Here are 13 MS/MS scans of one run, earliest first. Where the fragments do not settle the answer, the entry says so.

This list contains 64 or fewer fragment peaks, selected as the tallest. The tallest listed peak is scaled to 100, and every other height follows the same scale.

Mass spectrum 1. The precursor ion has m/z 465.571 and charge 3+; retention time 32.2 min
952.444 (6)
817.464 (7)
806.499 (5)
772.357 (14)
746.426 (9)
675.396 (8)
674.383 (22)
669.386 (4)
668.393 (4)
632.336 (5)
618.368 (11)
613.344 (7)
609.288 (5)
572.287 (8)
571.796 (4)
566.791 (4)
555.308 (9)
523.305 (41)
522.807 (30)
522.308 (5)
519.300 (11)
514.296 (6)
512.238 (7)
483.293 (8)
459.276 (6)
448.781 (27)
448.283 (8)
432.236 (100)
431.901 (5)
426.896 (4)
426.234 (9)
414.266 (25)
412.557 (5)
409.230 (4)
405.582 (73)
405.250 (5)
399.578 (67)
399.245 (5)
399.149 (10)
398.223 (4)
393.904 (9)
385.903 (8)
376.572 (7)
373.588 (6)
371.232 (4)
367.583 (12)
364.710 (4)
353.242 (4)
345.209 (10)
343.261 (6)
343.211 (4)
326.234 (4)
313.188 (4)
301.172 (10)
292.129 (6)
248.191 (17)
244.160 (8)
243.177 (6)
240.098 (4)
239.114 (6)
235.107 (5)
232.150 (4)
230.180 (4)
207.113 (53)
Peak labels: 248.191 y2; 512.238 y4; 772.357 y6; 235.107 b2; 230.180 y2-H2O; 414.266 y4-H3PO4; 674.383 y6-H3PO4; 806.499 y7-H3PO4; 571.796 y9-H2O²⁺; 572.287 y9-NH3²⁺; 613.344 y10-H3PO4²⁺; 207.113 a2
Best match: AYQQK[+4.0251]PYPS[+79.9663]PK[+4.0251] [confident, 99%]
Formula: C61H84[2H]8N15O20P
Matched intensity: 21%
Protein's organism: Homo sapiens
Observed mass: 1393.691 Da
Residues the ladder does not order: A1-Y2, Q3-K5, P6-Y7, P8-S9, P10-K11

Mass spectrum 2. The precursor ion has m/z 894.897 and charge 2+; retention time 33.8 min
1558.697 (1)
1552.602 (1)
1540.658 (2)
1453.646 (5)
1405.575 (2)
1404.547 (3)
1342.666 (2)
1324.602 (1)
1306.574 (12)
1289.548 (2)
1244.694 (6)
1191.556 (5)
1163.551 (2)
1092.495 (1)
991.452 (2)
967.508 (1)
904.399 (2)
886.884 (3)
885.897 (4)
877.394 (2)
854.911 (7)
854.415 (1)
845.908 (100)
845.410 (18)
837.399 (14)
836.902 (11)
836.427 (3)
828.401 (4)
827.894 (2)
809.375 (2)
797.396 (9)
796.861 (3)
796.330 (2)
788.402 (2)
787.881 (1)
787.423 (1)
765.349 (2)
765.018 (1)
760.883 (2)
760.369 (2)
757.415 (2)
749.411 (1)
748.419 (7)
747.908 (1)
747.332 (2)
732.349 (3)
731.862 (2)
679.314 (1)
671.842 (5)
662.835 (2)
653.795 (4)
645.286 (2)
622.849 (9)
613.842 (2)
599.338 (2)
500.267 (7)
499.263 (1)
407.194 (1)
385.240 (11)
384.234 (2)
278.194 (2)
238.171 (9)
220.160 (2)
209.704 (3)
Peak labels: 238.171 y2; 385.240 y3; 500.267 y4; 599.338 y5; 787.423 y7; 809.375 y15²⁺; 1404.547 b14; 220.160 y2-H2O; 731.862 y14-H3PO4²⁺; 760.369 y15-H3PO4²⁺; 904.399 b10-H3PO4; 1092.495 b12-H3PO4; 1191.556 b13-H3PO4; 1306.574 b14-H3PO4; 653.795 b14-H3PO4²⁺; 1453.646 b15-H3PO4; 1540.658 b16-H3PO4; 845.908 precursor-H3PO4²⁺; 885.897 precursor-H2O²⁺
Best match: GNGSGGS[+79.9663]R[+6.0201]ENSTVDFSK[+4.0251] [tentative, 45%]; else GNGS[+79.9663]GGSR[+6.0201]ENSTVDFSK[+4.0251] [tentative, 45%]; else GNGSGGSR[+6.0201]ENS[+79.9663]TVDFSK[+4.0251] [doubtful, 5%]
The peaks do not settle the modification site.
Protein's organism: Homo sapiens
Observed mass: 1787.779 Da

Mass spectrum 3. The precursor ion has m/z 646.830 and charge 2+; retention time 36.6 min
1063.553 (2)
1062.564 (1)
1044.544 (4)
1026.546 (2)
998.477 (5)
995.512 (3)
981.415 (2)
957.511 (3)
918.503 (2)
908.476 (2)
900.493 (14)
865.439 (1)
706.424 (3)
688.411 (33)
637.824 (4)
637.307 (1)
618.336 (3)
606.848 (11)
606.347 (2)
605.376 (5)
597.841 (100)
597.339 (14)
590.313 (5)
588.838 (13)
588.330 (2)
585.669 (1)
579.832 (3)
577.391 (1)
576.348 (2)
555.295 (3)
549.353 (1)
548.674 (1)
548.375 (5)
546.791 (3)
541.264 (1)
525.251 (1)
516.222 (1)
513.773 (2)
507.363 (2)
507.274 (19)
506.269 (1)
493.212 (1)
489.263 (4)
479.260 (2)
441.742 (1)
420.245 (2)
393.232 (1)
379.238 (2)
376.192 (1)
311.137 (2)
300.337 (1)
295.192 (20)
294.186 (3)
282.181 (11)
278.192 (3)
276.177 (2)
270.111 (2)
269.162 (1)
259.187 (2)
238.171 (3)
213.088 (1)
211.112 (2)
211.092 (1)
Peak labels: 238.171 y2; 295.192 y3; 507.274 y5; 605.376 b5; 998.477 b8; 489.263 y5-H2O; 590.313 y6-H3PO4; 259.187 b2-NH3; 294.186 b5-H2O²⁺; 688.411 b6-H3PO4; 865.439 b7-H2O; 393.232 b7-H3PO4²⁺; 900.493 b8-H3PO4; 957.511 b9-H3PO4; 479.260 b9-H3PO4²⁺; 1044.544 b10-H3PO4; 597.841 precursor-H3PO4²⁺; 637.824 precursor-H2O²⁺; 213.088 int(PD); 270.111 int(PDG)
Best match: LR[+6.0201]ESLT[+79.9663]PDGSK[+4.0251] [confident, 99%]
Formula: C44[13C]6H84[2H]4N15O22P
Matched intensity: 65%
Protein's organism: Homo sapiens
Observed mass: 1291.645 Da
Residues the ladder does not order: L1-L5, P7-D8, S10-K11

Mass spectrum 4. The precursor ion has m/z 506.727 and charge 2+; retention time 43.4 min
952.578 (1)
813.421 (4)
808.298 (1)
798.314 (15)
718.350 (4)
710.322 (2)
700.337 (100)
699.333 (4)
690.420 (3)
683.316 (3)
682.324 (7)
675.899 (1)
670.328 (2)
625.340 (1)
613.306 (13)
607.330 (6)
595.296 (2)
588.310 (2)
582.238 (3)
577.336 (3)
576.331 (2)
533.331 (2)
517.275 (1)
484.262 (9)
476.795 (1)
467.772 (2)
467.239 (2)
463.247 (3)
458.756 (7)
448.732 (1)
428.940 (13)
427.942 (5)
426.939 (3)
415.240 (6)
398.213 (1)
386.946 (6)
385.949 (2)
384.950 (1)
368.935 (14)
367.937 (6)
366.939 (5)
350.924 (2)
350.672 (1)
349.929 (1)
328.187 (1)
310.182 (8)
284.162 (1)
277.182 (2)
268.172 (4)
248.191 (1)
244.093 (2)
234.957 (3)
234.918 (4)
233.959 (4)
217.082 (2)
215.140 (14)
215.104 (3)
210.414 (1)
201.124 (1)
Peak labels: 268.172 y2; 415.240 y3; 582.238 y4; 798.314 y6; 215.140 b2; 398.213 y3-NH3; 484.262 y4-H3PO4; 613.306 y5-H3PO4; 700.337 y6-H3PO4; 350.672 y6-H3PO4²⁺; 813.421 y7-H3PO4; 284.162 b3-H2O; 201.124 int(LS); 217.082 int(SE)
Best match: TLSES[+79.9663]FSR[+6.0201] [confident, 99%]
Formula: C33[13C]6H64N11O18P
Matched intensity: 54%
Protein's organism: Homo sapiens
Observed mass: 1011.439 Da
Residues the ladder does not order: T1-L2, S3-E4, S7-R8

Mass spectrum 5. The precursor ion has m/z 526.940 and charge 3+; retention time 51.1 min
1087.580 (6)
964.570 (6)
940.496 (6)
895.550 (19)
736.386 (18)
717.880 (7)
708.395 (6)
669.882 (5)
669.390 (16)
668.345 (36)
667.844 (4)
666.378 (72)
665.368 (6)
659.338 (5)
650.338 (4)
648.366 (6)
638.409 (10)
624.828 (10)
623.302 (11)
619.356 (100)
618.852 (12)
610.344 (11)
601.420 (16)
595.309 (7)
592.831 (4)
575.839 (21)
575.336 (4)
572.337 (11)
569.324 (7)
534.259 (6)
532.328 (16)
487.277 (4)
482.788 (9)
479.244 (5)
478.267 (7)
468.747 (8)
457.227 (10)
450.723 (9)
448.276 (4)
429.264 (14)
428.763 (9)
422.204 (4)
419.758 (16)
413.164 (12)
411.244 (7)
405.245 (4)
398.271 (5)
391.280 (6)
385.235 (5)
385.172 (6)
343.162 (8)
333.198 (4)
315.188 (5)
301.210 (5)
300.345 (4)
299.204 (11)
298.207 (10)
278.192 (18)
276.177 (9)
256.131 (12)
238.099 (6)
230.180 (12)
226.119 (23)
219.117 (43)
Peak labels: 298.207 y2; 385.235 y3; 569.324 y5; 666.378 y6; 895.550 y8; 448.276 y8²⁺; 624.828 y11²⁺; 668.345 y12²⁺; 717.880 y13²⁺; 648.366 y6-H2O; 964.570 y9-H3PO4; 482.788 y9-H3PO4²⁺; 532.328 y10-H3PO4²⁺; 575.839 y11-H3PO4²⁺; 619.356 y12-H3PO4²⁺; 659.338 y12-H2O²⁺; 226.119 b3-H2O; 230.180 int(PK[+4.0251])
Best match: GSVSSVS[+79.9663]PK[+4.0251]PPSSFK[+4.0251] [confident, 99%]
Formula: C66H100[2H]8N17O25P
Matched intensity: 47%
Protein's organism: Homo sapiens
Observed mass: 1577.798 Da
Residues the ladder does not order: G1-S2, S5-S7, P8-K9, P11-S12, F14-K15

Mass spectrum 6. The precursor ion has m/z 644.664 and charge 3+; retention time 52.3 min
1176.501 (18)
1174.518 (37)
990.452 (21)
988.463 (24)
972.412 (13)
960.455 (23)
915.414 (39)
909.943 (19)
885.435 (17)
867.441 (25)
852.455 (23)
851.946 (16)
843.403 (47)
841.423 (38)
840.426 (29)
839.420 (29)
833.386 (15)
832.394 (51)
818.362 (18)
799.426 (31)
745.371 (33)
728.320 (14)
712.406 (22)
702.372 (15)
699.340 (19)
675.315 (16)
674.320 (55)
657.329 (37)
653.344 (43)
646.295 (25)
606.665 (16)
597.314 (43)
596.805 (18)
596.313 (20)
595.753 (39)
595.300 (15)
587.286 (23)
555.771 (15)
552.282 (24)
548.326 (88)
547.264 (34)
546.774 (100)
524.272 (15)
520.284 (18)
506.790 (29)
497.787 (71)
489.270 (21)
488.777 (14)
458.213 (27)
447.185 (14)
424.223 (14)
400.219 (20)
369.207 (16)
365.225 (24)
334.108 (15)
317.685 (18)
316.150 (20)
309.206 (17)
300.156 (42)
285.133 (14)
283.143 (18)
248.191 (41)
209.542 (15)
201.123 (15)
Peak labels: 248.191 y2; 818.362 y8; 915.414 y9; 458.213 y9²⁺; 524.272 y10²⁺; 909.943 y17²⁺; 201.123 b2; 316.150 b3; 552.282 b5; 699.340 b6; 885.435 b8; 867.441 b8-H2O
Best match: ISDVHFSVK[+4.0251]PSASASS[+79.9663]PK[+4.0251] [tentative, 60%]; else ISDVHFSVK[+4.0251]PSAS[+79.9663]ASSPK[+4.0251] [doubtful, 25%]; else ISDVHFSVK[+4.0251]PSASAS[+79.9663]SPK[+4.0251] [doubtful, 15%]
The peaks do not settle the modification site.
Protein's organism: Homo sapiens
Observed mass: 1930.970 Da

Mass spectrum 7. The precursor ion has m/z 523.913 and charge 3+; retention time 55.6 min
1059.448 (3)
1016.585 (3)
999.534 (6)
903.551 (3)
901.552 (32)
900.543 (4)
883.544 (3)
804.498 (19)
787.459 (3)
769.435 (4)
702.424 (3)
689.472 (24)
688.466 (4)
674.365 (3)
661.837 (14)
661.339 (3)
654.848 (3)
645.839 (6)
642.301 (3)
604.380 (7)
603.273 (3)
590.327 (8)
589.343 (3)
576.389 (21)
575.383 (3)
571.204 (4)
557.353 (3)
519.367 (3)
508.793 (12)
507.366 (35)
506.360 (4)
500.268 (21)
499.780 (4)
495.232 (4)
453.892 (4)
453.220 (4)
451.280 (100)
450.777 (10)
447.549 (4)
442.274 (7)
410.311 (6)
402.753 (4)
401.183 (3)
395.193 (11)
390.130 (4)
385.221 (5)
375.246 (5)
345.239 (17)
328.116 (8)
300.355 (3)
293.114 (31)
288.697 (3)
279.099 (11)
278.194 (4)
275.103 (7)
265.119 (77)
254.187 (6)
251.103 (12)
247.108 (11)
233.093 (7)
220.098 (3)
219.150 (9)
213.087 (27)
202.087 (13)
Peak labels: 410.311 y3; 507.366 y4; 254.187 y4²⁺; 674.365 y5; 999.534 y8; 500.268 y8²⁺; 293.114 b2; 571.204 b4; 576.389 y5-H3PO4; 288.697 y5-H3PO4²⁺; 689.472 y6-H3PO4; 769.435 y6-H2O; 345.239 y6-H3PO4²⁺; 385.221 y6-H2O²⁺; 804.498 y7-H3PO4; 402.753 y7-H3PO4²⁺; 901.552 y8-H3PO4; 451.280 y8-H3PO4²⁺; 1016.585 y9-H3PO4; 508.793 y9-H3PO4²⁺; 590.327 y10-H3PO4²⁺; 654.848 y11-H3PO4²⁺; 275.103 b2-H2O; 265.119 a2; 213.087 int(DP); 251.103 int(YD-CO); 279.099 int(YD); 328.116 int(DPD)
Best match: YEYDPDIS[+79.9663]PPR[+6.0201]K[+4.0251] [confident, 99%]
Formula: C61[13C]6H95[2H]4N16O25P
Matched intensity: 74%
Protein's organism: Homo sapiens
Observed mass: 1568.717 Da
Residues the ladder does not order: Y1-E2, Y3-D4, P5-I7, P10-K12

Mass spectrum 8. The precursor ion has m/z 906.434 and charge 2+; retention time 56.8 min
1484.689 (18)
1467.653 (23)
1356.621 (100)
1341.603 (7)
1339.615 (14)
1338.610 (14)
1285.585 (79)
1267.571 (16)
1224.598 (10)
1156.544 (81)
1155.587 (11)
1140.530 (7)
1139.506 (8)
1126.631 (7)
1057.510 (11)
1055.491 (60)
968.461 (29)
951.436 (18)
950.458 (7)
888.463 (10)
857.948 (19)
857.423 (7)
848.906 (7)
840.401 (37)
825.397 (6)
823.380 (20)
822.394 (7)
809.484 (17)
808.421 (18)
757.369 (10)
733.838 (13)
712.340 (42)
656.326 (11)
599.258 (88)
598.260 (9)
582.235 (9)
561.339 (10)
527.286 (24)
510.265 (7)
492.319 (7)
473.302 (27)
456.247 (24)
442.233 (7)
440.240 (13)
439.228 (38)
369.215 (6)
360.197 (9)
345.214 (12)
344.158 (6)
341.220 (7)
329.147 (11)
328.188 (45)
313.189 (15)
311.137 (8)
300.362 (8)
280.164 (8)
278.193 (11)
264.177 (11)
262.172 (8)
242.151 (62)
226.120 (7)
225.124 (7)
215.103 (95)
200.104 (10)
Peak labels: 439.228 y3; 599.258 y4; 712.340 y5; 840.401 y6; 968.461 y7; 1055.491 y8; 1156.544 y9; 1285.585 y10; 1356.621 y11; 1484.689 y12; 215.103 b2; 328.188 b3; 456.247 b4; 527.286 b5; 656.326 b6; 757.369 b7; 262.172 y2-NH3; 582.235 y4-NH3; 823.380 y6-NH3; 951.436 y7-NH3; 1139.506 y9-NH3; 1267.571 y10-H2O; 1338.610 y11-H2O; 1467.653 y12-NH3; 733.838 y12-H2O²⁺; 200.104 int(QA); 242.151 int(LQ); 311.137 int(QAE-H2O); 313.189 int(LQA); 329.147 int(QAE); 341.220 int(VLQ); 344.158 int(SQQ); 442.233 int(LQAE); 1339.615 y11-H2O isotope
Best match: DVLQAETSQQLC[+57.0215]C[+57.0215]QK[+4.0251] [confident, 99%]
Formula: C72H118[2H]4N22O28S2
Matched intensity: 78%
Protein's organism: Homo sapiens
Observed mass: 1810.853 Da
Residues the ladder does not order: D1-V2, C13-K15

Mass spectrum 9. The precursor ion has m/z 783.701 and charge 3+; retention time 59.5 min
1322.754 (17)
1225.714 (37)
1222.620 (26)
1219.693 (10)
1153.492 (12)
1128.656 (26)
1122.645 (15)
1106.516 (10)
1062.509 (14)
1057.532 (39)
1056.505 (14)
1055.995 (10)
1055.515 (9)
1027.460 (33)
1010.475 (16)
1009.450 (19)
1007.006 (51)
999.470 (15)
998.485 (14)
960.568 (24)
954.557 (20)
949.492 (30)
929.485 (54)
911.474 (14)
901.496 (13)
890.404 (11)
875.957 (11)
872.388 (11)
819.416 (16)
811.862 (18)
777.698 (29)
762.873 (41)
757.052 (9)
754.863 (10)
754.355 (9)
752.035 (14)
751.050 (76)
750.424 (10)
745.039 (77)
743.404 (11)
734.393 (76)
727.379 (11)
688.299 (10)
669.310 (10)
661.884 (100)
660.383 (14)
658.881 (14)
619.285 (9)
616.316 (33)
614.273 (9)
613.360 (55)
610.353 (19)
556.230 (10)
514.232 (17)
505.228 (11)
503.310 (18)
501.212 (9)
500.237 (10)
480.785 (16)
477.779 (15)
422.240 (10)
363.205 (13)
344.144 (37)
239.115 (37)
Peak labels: 616.316 y6; 811.862 y14²⁺; 998.485 y17²⁺; 1055.995 y18²⁺; 1106.516 y19²⁺; 239.115 b2; 501.212 b4; 727.379 b6; 999.470 y10-H3PO4; 500.237 y10-H3PO4²⁺; 762.873 y14-H3PO4²⁺; 819.416 y15-H3PO4²⁺; 875.957 y16-H3PO4²⁺; 949.492 y17-H3PO4²⁺; 1007.006 y18-H3PO4²⁺; 1057.532 y19-H3PO4²⁺; 777.698 precursor-H2O³⁺; 1056.505 y18²⁺ isotope
Best match: HTDFLLPHER[+6.0201]AS[+79.9663]QDGSGFSR[+6.0201] [fairly confident, 85%]
Formula: C85[13C]12H146N31O35P
Matched intensity: 27%
Protein's organism: Homo sapiens
Observed mass: 2348.081 Da
Residues the ladder does not order: P7-D14, G15-R20

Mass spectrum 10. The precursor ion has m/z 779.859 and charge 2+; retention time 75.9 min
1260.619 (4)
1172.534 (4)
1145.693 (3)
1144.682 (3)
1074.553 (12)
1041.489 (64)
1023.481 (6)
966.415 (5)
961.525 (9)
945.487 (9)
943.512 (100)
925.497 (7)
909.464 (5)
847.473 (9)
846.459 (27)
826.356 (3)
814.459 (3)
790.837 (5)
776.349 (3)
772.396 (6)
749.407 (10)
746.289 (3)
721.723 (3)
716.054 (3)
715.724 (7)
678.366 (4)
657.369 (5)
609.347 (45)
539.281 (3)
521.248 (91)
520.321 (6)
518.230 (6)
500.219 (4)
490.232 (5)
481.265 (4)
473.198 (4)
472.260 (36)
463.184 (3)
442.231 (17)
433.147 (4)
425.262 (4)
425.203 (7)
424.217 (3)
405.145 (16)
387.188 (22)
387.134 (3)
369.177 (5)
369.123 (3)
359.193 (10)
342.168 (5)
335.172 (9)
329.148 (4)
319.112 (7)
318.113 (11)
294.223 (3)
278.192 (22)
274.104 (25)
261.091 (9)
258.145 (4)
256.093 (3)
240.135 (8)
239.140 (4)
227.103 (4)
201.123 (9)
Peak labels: 278.192 y2; 425.262 y3; 609.347 y5; 776.349 y6; 1041.489 y9; 521.248 y9²⁺; 1172.534 y10; 201.123 b2; 258.145 b3; 387.188 b4; 518.230 b5; 678.366 y6-H3PO4; 749.407 y7-H3PO4; 846.459 y8-H3PO4; 943.512 y9-H3PO4; 1023.481 y9-H2O; 472.260 y9-H3PO4²⁺; 1074.553 y10-H3PO4; 1260.619 y12-H3PO4; 240.135 b3-H2O; 369.177 b4-H2O; 500.219 b5-H2O; 359.193 a4; 490.232 a5; 256.093 int(SGE-H2O); 261.091 int(EM); 274.104 int(SGE); 318.113 int(GEM); 405.145 int(SGEM); 433.147 int(PPAS[+79.9663])
Best match: LSGEMPPAS[+79.9663]PSFPR[+6.0201] [confident, 99%]
Formula: C59[13C]6H102N17O23PS
Matched intensity: 76%
Protein's organism: Homo sapiens
Observed mass: 1557.703 Da
Residues the ladder does not order: L1-S2, P6-A8, P10-S11, P13-R14

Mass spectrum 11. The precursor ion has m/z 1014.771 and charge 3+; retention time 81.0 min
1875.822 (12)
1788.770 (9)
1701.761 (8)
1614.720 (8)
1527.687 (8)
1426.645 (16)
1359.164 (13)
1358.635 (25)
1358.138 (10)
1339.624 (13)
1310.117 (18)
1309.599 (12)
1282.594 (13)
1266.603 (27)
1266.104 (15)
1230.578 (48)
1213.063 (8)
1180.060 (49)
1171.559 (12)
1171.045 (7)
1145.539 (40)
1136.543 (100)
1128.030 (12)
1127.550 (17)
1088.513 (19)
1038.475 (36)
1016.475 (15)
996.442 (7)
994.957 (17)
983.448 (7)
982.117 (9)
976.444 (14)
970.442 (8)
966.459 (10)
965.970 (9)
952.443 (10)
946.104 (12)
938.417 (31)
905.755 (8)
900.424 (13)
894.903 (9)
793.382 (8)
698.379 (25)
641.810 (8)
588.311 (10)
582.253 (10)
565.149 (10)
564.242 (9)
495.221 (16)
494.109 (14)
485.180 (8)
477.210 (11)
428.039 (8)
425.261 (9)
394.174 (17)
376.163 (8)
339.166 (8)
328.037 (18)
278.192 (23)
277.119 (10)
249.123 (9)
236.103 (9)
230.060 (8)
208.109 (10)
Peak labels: 278.192 y2; 425.261 y3; 698.379 y5; 900.424 y7; 1088.513 y9; 1145.539 y10; 1282.594 y11; 641.810 y11²⁺; 1339.624 y12; 1426.645 y13; 1527.687 y14; 1614.720 y15; 1701.761 y16; 1788.770 y17; 894.903 y17²⁺; 1875.822 y18; 938.417 y18²⁺; 994.957 y19²⁺; 1038.475 y20²⁺; 1136.543 y22²⁺; 1180.060 y23²⁺; 1230.578 y24²⁺; 1266.104 y25²⁺; 1309.599 y26²⁺; 1358.138 y27²⁺; 905.755 y27³⁺; 328.037 b2; 1128.030 y22-NH3²⁺; 1171.045 y23-H2O²⁺; 230.060 b2-H3PO4; 494.109 b4-H2O; 485.180 b5-H3PO4; 565.149 b5-H2O; 982.117 precursor-H3PO4³⁺; 1266.603 y25²⁺ isotope; 1358.635 y27²⁺ isotope
Best match: C[+57.0215]S[+79.9663]PSATSPVSLSSSSTSGHGSTSDC[+57.0215]LFPR[+6.0201] [confident, 99%]
Formula: C113[13C]6H191N36O51PS2
Matched intensity: 70%
Protein's organism: Homo sapiens
Observed mass: 3041.291 Da
Residues the ladder does not order: C1-S2, P8-V9, S21-T22, S23-D24, C25-L26, P28-R29

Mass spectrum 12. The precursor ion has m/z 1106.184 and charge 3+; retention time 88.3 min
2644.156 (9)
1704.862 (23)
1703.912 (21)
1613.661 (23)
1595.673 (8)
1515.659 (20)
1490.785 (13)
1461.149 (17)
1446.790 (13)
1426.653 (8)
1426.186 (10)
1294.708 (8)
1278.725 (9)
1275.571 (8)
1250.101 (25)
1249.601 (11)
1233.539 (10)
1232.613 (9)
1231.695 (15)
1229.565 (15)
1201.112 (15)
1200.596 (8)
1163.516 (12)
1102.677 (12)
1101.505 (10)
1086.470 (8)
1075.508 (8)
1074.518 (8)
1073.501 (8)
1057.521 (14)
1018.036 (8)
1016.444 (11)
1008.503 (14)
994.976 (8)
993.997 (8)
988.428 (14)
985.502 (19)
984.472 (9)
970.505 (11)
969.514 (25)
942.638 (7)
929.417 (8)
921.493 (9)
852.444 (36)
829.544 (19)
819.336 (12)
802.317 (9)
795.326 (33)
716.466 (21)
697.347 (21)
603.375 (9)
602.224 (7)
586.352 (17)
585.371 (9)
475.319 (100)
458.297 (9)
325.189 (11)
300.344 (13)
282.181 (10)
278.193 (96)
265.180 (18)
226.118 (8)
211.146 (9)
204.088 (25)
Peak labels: 265.180 y2; 475.319 y4; 603.375 y5; 716.466 y6; 829.544 y7; 942.638 y8; 1102.677 y9; 1231.695 y10; 1446.790 y12; 852.444 y14²⁺; 993.997 y17²⁺; 1249.601 y21²⁺; 819.336 b8; 1163.516 b11; 1613.661 b15; 458.297 y4-NH3; 586.352 y5-NH3; 985.502 y17-NH3²⁺; 1200.596 y21-H3PO4²⁺; 802.317 b8-NH3; 1515.659 b15-H3PO4; 1461.149 b26-H2O²⁺; 1073.501 precursor-H3PO4³⁺; 211.146 int(LP); 226.118 int(QP); 325.189 int(PLN); 602.224 int(PC[+57.0215]SQE); 1250.101 y21²⁺ isotope
Best match: ASDGNC[+57.0215]TLPK[+4.0251]DS[+79.9663]PGEPC[+57.0215]SQEC[+57.0215]IILQPLNK[+4.0251] [fairly confident, 90%]
Formula: C133H211[2H]8N38O52PS3
Matched intensity: 48%
Protein's organism: Homo sapiens
Observed mass: 3315.530 Da
Residues the ladder does not order: A1-L8, P9-D11, P13-E15, P16-C17, S18-Q19, P26-L27, N28-K29

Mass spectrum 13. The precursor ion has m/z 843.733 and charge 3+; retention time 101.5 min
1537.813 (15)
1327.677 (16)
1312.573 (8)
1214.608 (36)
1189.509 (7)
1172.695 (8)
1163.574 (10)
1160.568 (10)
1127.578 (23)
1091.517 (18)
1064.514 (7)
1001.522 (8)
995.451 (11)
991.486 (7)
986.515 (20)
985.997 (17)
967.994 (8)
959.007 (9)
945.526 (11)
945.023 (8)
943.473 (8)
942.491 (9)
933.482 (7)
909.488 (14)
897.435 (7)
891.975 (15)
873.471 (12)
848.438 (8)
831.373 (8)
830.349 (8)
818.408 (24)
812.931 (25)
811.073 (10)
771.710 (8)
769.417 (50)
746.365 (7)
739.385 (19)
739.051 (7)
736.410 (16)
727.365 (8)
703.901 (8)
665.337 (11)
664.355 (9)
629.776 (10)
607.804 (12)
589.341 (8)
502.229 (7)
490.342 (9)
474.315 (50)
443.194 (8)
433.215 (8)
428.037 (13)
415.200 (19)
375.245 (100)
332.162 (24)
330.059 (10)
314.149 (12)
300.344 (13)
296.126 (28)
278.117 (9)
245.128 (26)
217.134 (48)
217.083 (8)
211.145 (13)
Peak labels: 375.245 y3; 474.315 y4; 589.341 y5; 736.410 y6; 873.471 y7; 1001.522 y8; 1312.573 y11; 818.408 y14²⁺; 897.435 y16²⁺; 991.486 y18²⁺; 771.710 y21³⁺; 217.083 b2; 1127.578 y10-H3PO4; 1214.608 y11-H3PO4; 607.804 y11-H3PO4²⁺; 1327.677 y12-H3PO4; 664.355 y12-H3PO4²⁺; 1537.813 y14-H3PO4; 769.417 y14-H3PO4²⁺; 812.931 y15-H3PO4²⁺; 848.438 y16-H3PO4²⁺; 891.975 y17-H3PO4²⁺; 942.491 y18-H3PO4²⁺; 985.997 y19-H3PO4²⁺; 296.126 b3-H2O; 443.194 b4-H2O; 811.073 precursor-H3PO4³⁺; 211.145 int(PL); 217.134 int(PF-CO); 245.128 int(PF); 314.149 int(SPF-H2O); 332.162 int(SPF)
Best match: ESPFSTSASPLLSGS[+79.9663]QHFDVPPR[+6.0201] [fairly confident, 95%]
Formula: C102[13C]6H164N29O39P
Matched intensity: 66%
Protein's organism: Homo sapiens
Observed mass: 2528.177 Da
Residues the ladder does not order: E1-S2, P3-S5, T6-S7, A8-S9, P10-L12, S13-S15, P21-R23

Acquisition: Organism of origin: Homo sapiens. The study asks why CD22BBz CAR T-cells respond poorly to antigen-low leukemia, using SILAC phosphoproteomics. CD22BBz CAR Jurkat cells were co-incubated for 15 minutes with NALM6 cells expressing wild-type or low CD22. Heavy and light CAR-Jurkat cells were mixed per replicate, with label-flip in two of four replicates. Conditions of this sample: strain: Jurkat (CD22BBz CAR clone) co-incubated with NALM6; material: cells; time: 15 min co-incubation; extract: phosphopeptides (TiO2 and Fe-NTA enrichment); fraction: high pH fraction 11. Digestion protease: trypsin. The spectra come from Q Exactive HF-X, and fragmentation was by HCD.